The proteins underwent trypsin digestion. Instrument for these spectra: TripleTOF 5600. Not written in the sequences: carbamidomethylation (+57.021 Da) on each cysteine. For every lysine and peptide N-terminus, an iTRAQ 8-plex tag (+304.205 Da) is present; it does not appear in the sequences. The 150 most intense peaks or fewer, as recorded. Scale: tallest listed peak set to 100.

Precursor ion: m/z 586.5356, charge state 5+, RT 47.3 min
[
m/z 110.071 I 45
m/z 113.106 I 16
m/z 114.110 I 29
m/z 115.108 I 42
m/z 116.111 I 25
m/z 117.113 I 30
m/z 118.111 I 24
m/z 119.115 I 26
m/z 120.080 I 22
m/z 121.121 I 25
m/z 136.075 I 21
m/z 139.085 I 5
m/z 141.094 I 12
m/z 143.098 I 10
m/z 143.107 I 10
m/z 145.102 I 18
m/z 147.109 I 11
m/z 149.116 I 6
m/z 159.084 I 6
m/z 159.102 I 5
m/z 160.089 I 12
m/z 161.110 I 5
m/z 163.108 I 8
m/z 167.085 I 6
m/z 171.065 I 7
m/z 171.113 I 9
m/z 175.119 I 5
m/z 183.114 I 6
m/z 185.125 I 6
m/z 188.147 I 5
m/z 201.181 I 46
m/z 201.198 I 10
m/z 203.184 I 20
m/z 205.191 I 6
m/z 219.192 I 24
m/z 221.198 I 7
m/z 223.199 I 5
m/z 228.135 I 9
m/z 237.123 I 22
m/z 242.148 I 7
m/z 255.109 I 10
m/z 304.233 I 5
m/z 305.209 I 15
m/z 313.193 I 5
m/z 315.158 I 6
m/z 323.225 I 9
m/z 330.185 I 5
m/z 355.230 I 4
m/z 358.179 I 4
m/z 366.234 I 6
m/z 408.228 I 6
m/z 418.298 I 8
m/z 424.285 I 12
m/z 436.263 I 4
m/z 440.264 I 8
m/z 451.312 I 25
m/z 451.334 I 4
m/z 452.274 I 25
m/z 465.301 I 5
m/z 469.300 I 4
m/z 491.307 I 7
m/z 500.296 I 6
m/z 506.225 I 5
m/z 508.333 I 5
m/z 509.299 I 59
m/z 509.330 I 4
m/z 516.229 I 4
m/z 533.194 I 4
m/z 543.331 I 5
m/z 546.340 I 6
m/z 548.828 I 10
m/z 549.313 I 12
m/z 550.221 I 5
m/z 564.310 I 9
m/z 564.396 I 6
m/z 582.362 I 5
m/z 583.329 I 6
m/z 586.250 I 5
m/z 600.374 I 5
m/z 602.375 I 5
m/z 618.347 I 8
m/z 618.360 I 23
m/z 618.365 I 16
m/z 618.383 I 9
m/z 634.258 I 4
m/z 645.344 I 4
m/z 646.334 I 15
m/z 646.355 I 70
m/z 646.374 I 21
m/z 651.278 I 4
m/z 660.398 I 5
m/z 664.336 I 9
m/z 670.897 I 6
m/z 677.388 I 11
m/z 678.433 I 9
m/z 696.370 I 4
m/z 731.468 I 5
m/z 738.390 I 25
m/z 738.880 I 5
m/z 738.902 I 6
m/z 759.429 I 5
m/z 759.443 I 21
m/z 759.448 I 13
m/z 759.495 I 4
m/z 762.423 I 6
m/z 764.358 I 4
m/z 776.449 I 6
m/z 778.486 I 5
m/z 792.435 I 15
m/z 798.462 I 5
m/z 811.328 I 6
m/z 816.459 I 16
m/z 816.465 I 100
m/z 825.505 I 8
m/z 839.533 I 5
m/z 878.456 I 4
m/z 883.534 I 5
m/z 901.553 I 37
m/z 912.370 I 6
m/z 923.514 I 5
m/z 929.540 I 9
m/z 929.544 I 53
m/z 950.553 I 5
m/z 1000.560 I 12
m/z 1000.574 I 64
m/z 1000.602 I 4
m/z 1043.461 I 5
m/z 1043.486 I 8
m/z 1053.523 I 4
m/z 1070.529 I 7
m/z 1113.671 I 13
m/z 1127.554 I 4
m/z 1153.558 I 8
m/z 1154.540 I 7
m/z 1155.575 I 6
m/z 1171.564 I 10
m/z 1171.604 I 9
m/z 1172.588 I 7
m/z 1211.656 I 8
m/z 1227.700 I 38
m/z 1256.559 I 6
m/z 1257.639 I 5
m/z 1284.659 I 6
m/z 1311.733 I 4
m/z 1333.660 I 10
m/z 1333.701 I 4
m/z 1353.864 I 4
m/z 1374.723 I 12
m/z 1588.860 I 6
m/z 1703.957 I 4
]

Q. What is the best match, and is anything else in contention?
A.
- FGHLGLAINLITYDDRFNLK - 99%

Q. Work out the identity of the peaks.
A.
H immonium	110.07
reporter ion	113.11
reporter ion	114.11
reporter ion	115.11
reporter ion	116.11
reporter ion	117.11
reporter ion	118.11
reporter ion	119.12
reporter ion	121.12
Y immonium	136.08
LA internal	185.13
IN internal	228.14
GLA internal	242.15
cleaved tag	305.21
LGLA internal	355.23
a(1)	424.29
y(1)	451.31
b(1)	452.27
y(5) 2+	491.31
b(2)	509.30
y(6) 2+	548.83
YDDR internal	550.22
y(2)	564.40
a(3)	618.37
b(3)	646.36
b(10) 2+	670.90
y(3)	678.43
y(9) 2+	738.39
b(4)	759.45
b(5)-H2O	798.46
b(5)	816.47
y(4)	825.51
a(6)	901.55
b(6)	929.54
y(14) 2+	1000.56
b(7)	1000.57
b(8)	1113.67
y(7)	1211.66
b(9)	1227.70
y(8)	1374.72
y(10)	1588.86

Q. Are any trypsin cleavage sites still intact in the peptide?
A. The enzyme failed to cut after R16, giving a count of 1.

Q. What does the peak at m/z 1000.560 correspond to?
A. m/z 1000.560 is assigned as y(14) 2+, that is, the last 14 residues (AINLITYDDRFNLK), charge 2+.